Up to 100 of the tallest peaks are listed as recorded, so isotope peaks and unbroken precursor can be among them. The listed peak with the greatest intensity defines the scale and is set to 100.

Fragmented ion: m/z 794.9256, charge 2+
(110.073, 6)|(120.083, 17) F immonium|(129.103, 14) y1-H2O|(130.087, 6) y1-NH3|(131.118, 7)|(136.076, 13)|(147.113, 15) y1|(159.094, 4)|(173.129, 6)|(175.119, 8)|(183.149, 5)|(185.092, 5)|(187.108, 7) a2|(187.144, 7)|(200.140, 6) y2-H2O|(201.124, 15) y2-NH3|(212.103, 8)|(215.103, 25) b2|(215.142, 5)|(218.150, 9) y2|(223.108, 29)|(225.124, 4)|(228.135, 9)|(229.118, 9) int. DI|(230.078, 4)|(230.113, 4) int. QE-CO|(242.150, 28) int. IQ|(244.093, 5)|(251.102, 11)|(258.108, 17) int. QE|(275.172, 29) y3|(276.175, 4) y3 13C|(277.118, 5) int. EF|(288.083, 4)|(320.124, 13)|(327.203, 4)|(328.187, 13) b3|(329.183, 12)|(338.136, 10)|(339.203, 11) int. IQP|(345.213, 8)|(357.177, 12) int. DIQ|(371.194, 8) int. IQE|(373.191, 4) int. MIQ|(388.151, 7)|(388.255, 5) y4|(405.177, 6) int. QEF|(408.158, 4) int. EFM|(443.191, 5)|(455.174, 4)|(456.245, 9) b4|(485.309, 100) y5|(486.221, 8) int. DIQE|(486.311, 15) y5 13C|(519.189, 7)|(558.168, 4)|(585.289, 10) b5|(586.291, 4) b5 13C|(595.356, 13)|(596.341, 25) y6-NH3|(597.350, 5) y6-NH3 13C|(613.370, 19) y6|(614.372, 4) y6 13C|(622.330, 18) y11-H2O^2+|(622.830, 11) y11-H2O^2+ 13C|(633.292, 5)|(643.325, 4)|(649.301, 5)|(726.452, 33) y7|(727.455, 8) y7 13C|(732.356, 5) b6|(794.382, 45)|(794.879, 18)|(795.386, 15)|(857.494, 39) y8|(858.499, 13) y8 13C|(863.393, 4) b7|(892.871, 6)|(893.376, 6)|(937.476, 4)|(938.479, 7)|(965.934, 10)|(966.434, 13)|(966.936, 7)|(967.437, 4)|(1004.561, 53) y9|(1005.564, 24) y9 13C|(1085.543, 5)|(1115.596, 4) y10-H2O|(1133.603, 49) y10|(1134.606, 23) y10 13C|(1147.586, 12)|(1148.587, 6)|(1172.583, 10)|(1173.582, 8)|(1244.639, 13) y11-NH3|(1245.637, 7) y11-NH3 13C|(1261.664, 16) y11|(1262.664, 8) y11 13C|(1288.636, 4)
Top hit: VDIQEFMIQPIGAK [high]
PTMs: none; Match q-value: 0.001; Source protein: Enolase (eno, Q7N835); Residues: 164-177; Observed mass: 1587.837 Da; Termini: one end was not made by the enzyme; Order not shown by the fragments: V1-D2

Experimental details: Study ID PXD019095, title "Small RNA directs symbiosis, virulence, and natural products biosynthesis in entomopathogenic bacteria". The sample derives from Photorhabdus laumondii. Cleavage enzyme: trypsin. Instrument = Q Exactive.